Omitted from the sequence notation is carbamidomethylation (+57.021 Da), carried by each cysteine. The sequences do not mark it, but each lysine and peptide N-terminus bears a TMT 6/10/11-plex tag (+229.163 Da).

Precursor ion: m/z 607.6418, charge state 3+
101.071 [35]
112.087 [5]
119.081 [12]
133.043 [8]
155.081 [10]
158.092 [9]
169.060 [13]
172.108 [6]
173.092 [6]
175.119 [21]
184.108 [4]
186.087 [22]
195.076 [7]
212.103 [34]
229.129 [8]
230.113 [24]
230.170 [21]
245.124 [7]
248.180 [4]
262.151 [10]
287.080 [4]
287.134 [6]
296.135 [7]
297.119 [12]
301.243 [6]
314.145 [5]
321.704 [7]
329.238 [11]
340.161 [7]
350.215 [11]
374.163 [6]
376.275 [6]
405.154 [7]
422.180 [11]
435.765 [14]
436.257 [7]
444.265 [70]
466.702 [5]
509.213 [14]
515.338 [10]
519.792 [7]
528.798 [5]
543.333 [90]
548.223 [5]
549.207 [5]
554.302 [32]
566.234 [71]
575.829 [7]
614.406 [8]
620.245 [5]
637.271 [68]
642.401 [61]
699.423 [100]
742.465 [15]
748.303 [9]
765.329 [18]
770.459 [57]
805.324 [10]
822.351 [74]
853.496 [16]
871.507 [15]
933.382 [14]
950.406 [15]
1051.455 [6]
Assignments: y1 (175.119) | y2 (262.151) | y3 (422.180) | y4 (509.213) | y5 (566.234) | y6 (637.271) | y7 (765.329) | y8 (822.351) | y9 (950.406) | y10 (1051.455) | b1 (329.238) | b2 (444.265) | b3 (543.333) | b4 (642.401) | b5 (699.423) | b6 (770.459) | b7 (871.507) | y1-NH3 (158.092) | y2-NH3 (245.124) | y3-NH3 (405.154) | y5-H2O (548.223) | y5-NH3 (549.207) | y6-NH3 (620.245) | y7-NH3 (748.303) | y7-H2O^2 (374.163) | y8-NH3 (805.324) | y9-NH3 (933.382) | y9-H2O^2 (466.702) | b7-H2O (853.496) | a1 (301.243) | a3 (515.338) | a4 (614.406) | a6 (742.465) | int(AT-H2O) (155.081) | int(AT) (173.092) | int(QG) (186.087) | int(TQ-H2O) (212.103) | int(TQ) (230.113) | int(TQG) (287.134) | int(QGQ) (314.145) | imm Q (101.071) | imm R-NH3 (112.087) | imm C(cam) (133.043) | tag ion (230.170)
Possible peptides:
#1 VDVVGATQGQAGSCSR (confidence 0.99)
Modified residues: only the fixed ones
Precursor mass error: -0.8 ppm
Explained intensity: 85%
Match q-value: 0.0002
From protein: Eukaryotic translation initiation factor 4B (Eif4b, Q8BGD9)
Species: Mus musculus
Measured neutral mass: 1819.904 Da
Order not fixed by the main ion series: none

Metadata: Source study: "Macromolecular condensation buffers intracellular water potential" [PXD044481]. Sample origin: Mus musculus. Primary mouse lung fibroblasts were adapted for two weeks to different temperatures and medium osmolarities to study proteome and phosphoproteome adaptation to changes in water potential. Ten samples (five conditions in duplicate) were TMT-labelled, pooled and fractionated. Cleaved with trypsin. Recorded with HCD fragmentation (instrument: Q Exactive).